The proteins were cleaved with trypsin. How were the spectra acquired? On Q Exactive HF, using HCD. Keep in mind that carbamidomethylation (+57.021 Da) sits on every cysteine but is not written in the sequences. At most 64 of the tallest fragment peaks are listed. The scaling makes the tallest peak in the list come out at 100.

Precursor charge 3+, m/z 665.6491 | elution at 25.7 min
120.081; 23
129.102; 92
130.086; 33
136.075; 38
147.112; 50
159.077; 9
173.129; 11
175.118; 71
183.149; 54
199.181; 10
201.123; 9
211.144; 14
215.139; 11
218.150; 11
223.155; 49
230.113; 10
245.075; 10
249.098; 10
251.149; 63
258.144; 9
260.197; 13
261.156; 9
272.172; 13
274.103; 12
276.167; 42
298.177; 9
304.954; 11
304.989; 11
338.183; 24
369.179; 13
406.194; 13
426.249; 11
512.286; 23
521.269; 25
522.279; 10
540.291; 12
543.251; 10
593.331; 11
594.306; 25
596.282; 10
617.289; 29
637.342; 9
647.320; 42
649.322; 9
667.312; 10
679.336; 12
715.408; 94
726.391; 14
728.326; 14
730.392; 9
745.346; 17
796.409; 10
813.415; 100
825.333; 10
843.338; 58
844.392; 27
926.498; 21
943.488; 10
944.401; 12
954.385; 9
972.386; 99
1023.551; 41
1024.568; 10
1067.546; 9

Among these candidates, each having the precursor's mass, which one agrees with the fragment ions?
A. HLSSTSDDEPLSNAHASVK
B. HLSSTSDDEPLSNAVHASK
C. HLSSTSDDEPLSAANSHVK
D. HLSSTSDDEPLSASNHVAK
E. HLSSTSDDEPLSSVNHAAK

E, namely HLSSTSDDEPLSSVNHAAK. Per candidate, the matched b and y ions number 11 for A, 11 for B, 11 for C, 12 for D and 14 for E.

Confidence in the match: confident, 99%
Fragment matches: 129.102 = y1-H2O, 130.086 = y1-NH3, 147.112 = y1, 183.149 = internal PL-CO, 201.123 = y2-NH3, 211.144 = internal PL, 218.150 = y2, 223.155 = a2, 245.075 = internal DE, 251.149 = b2, 298.177 = internal PLS, 338.183 = b3, 426.249 = y4, 512.286 = y10²⁺, 540.291 = y5, 726.391 = y7, 728.326 = b7, 796.409 = y8-NH3, 813.415 = y8, 825.333 = b8-H2O, 843.338 = b8, 926.498 = y9, 954.385 = b9-H2O, 972.386 = b9, 1023.551 = y10